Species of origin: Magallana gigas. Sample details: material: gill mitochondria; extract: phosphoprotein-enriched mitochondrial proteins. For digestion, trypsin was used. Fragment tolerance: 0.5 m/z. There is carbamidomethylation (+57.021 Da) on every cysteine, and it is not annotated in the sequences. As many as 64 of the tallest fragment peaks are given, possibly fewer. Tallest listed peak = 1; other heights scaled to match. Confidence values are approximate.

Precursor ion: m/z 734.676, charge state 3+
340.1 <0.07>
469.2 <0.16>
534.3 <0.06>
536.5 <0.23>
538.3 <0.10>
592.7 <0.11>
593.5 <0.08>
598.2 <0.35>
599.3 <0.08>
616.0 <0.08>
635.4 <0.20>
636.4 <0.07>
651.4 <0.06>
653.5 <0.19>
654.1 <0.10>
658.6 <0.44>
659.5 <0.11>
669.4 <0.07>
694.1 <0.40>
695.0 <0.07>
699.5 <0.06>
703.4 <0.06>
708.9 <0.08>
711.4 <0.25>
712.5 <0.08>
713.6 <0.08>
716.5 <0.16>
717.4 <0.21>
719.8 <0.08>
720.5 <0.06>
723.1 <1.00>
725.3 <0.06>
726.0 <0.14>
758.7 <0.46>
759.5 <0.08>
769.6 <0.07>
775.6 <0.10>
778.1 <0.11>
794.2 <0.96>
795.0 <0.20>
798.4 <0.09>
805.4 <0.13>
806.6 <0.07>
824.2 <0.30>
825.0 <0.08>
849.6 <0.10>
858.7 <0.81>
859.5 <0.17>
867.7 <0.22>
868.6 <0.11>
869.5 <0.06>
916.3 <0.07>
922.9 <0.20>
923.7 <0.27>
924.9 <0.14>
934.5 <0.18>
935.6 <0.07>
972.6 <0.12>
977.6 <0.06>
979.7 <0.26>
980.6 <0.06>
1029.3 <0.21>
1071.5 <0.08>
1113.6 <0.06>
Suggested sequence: EDLEEISAMIHEAVTNESGK
ID confidence: near certain
PTMs: none; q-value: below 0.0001; Measured neutral mass: 2201.006 Da; Order taken from the database: E1-D2, I6-S7, A13-V14, N16-K20
What each peak is: 340.1 b3-H2O, 469.2 b4-H2O, 534.3 y5, 536.5 y10²⁺, 592.7 y11²⁺, 598.2 b5-H2O, 599.3 b5-H2O isotope, 635.4 y6, 636.4 y6 isotope, 653.5 y18³⁺, 658.6 y12²⁺, 694.1 y13²⁺, 699.5 b12²⁺, 717.4 y7-NH3, 726.0 b13-H2O²⁺, 775.6 b14-H2O²⁺, 794.2 y15²⁺, 798.4 b7-H2O, 805.4 y8, 806.6 y8 isotope, 858.7 y16²⁺, 922.9 y17²⁺, 934.5 y9, 935.6 y9 isotope, 979.7 y18²⁺, 1071.5 y10, 1113.6 b10-H2O